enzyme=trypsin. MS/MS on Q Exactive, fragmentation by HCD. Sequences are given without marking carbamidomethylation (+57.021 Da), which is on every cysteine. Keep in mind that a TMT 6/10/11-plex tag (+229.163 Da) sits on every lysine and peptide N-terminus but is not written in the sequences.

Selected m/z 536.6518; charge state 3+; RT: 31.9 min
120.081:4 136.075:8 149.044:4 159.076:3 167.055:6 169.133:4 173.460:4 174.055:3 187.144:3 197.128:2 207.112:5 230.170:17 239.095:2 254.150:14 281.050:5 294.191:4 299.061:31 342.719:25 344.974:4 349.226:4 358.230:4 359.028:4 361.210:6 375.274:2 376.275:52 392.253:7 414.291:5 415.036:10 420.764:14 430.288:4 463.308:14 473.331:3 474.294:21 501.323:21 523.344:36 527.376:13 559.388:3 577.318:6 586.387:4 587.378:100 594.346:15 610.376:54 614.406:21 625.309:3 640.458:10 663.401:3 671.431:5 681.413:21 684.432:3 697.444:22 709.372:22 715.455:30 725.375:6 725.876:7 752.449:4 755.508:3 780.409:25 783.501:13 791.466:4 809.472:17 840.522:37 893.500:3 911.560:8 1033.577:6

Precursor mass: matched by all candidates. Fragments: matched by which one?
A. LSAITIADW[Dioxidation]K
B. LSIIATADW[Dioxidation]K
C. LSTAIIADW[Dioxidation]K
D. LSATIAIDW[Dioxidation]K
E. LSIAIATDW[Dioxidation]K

A, LSAITIADW[Dioxidation]K.

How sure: fairly high, 90%
Assigned peaks: [(230.170, "intact tag"), (376.275, "y1"), (430.288, "b2"), (473.331, "a3"), (501.323, "b3"), (577.318, "y2-NH3"), (594.346, "y2"), (614.406, "b4"), (697.444, "b5-H2O"), (709.372, "y3"), (715.455, "b5"), (780.409, "y4"), (893.500, "y5")]